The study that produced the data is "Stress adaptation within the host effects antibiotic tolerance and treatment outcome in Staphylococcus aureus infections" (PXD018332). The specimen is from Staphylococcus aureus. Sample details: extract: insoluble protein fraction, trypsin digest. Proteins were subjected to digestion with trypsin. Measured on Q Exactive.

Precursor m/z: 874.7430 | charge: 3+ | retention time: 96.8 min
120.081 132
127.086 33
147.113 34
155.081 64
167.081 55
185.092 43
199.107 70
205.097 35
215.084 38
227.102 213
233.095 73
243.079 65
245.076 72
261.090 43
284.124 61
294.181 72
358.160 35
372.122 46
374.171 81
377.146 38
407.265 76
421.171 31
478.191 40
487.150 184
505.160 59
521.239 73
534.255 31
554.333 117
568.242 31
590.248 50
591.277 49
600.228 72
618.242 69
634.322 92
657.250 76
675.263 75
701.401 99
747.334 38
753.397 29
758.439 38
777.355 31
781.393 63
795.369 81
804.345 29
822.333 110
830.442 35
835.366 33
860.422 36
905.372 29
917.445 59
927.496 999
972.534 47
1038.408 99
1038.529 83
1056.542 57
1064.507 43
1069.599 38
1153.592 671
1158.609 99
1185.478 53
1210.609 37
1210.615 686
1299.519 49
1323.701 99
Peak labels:
y1 +K: 147.11
y2 +F: 294.18
y3 +L: 407.27
y4 +F: 554.33
y5 +F: 701.40
y6 +E: 830.44
y7 +P: 927.50
y8 +E: 1056.54
y9 +P: 1153.59
y10 +G: 1210.62
y11 +L: 1323.70
b2 +EM: 261.09
b4 +ED: 505.16
b5 +L: 618.24
b6 +G: 675.26
b7 +F: 822.33
b9 +TD: 1038.41
b10 +F: 1185.48
b11 +N: 1299.52
y8-18: 1038.53
b2-18: 243.08
b3-18: 372.12
b4-18: 487.15
b5-18: 600.23
b6-18: 657.25
b8-18: 905.37
a2: 233.10
a5: 590.25
internal-GP-28: 127.09
internal-GP: 155.08
internal-PE-28: 199.11
internal-GF: 205.10
internal-PE: 227.10
internal-ED: 245.08
internal-GPE: 284.12
internal-EDL: 358.16
internal-PEF: 374.17
internal-DFN: 377.15
internal-GFTD: 421.17
internal-TDFN: 478.19
internal-PEFF: 521.24
internal-PEFFL: 634.32
internal-PEPEFF: 747.33
internal-PEFFLF: 781.39
F immonium: 120.08
Peptide call: EMEDLGFTDFNLGPEPEFFLFK
Estimated probability: 99%
Chemical formula: C124H172N24O37S
Calculated monoisotopic mass: 2621.2036 Da
Matched intensity: 86%
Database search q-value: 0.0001
Neutral mass: 2621.207 Da
Residues whose order the peaks leave open: E1-M2, E3-D4, T8-D9